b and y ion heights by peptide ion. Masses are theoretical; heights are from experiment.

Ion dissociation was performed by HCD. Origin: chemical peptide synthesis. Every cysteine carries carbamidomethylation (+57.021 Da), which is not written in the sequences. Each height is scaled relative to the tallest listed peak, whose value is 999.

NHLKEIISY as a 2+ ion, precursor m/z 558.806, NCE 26
182.081: 320 <y1>
252.109: 360 <b2>
269.113: 999 <y2>
365.193: 160 <b3>
368.211: 100 <b6++>
382.197: 60 <y3>
424.753: 210 <b7++>
468.269: 200 <b8++>
493.288: 30 <b4>
501.785: 120 <y8++>
622.331: 50 <b5>
735.415: 210 <b6>
752.419: 60 <y6>
848.499: 310 <b7>
865.503: 120 <y7>
935.531: 50 <b8>

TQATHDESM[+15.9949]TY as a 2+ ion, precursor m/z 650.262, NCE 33
182.081: 829 <y1>
230.114: 999 <b2>
283.129: 919 <y2>
301.151: 190 <b3>
435.683: 140 <b8++>
500.190: 250 <y8++>
509.201: 110 <b9++>
539.257: 130 <b5>
654.284: 340 <b6>
783.327: 629 <b7>
870.359: 649 <b8>
898.325: 90 <y7>
999.372: 410 <y8>
1017.394: 450 <b9>
1070.410: 200 <y9>
1118.442: 120 <b10>

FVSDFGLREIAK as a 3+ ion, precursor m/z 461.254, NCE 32
147.113: 330 <y1>
218.150: 270 <y2>
247.144: 150 <b2>
331.234: 50 <y3>
393.745: 40 <y7++>
460.277: 10 <y4>
467.279: 599 <y8++>
524.793: 110 <y9++>
568.309: 999 <y10++>
616.378: 50 <y5>
617.843: 210 <y11++>
786.483: 190 <y7>
933.552: 110 <y8>
1048.579: 30 <y9>
1135.611: 30 <y10>

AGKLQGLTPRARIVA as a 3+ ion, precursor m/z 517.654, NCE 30
129.066: 20 <b2>
257.161: 80 <b3>
370.245: 160 <b4>
391.753: 10 <y7++>
442.277: 40 <y8++>
498.303: 30 <b5>
498.819: 20 <y9++>
527.330: 320 <y10++>
591.359: 749 <y11++>
647.901: 999 <y12++>
668.409: 10 <b7>
711.949: 60 <y13++>
740.460: 50 <y14++>

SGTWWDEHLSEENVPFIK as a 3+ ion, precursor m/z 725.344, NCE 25
145.061: 50 <b2>
147.113: 90 <y1>
246.108: 150 <b3>
260.197: 40 <y2>
407.265: 10 <y3>
432.188: 50 <b4>
500.201: 20 <b8++>
504.318: 300 <y4>
531.777: 20 <y9++>
588.319: 10 <y10++>
600.259: 40 <b10++>
603.386: 30 <y5>
618.267: 30 <b5>
656.848: 50 <y11++>
717.429: 70 <y6>
721.370: 130 <y12++>
729.302: 10 <b12++>
733.294: 10 <b6>
778.883: 290 <y13++>
786.323: 30 <b13++>
835.858: 20 <b14++>
846.472: 80 <y7>
871.923: 999 <y14++>
964.963: 480 <y15++>
975.515: 80 <y8>
999.396: 20 <b8>
1015.486: 90 <y16++>
1043.997: 30 <y17++>
1062.547: 150 <y9>
1175.631: 50 <y10>